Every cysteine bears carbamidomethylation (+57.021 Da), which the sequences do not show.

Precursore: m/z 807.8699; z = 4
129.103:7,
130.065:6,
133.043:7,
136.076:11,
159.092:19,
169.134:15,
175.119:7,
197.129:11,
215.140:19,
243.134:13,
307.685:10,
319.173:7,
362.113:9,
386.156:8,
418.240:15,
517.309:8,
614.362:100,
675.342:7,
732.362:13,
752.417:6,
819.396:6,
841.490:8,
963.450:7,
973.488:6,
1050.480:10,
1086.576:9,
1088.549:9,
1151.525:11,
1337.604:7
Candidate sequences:
  LESDVSAQMEYCRNPCTVSCNIPVVSGR (very likely, 90%)
Modifications: only the fixed ones
Calculated mass: 3227.4468 Da
Precursor error: +1.1 ppm
Backbone bonds with an ion: 8 of 27
Source protein: Fibrinogen beta chain (FGB, F6PH38)
Protein's organism: Equus caballus
Observed mass: 3227.450 Da
Labelled peaks: 175.119: y1, 319.173: y3, 418.240: y4, 517.309: y5, 614.362: y6, 307.685: y6^2, 841.490: y8, 1088.549: y10, 243.134: b2, 215.140: a2, 169.134: internal PV-CO, 197.129: internal PV, 362.113: internal SCN, 133.043: C(cam) immonium, 136.076: Y immonium

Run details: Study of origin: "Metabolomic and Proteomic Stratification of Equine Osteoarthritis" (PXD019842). Organism(s): Equus caballus. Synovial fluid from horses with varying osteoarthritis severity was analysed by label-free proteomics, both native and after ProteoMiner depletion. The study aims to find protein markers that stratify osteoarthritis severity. The sample: material: synovial fluid; extract: ProteoMiner depleted. The protein sample was treated with trypsin for digestion. Instrument used: Q Exactive.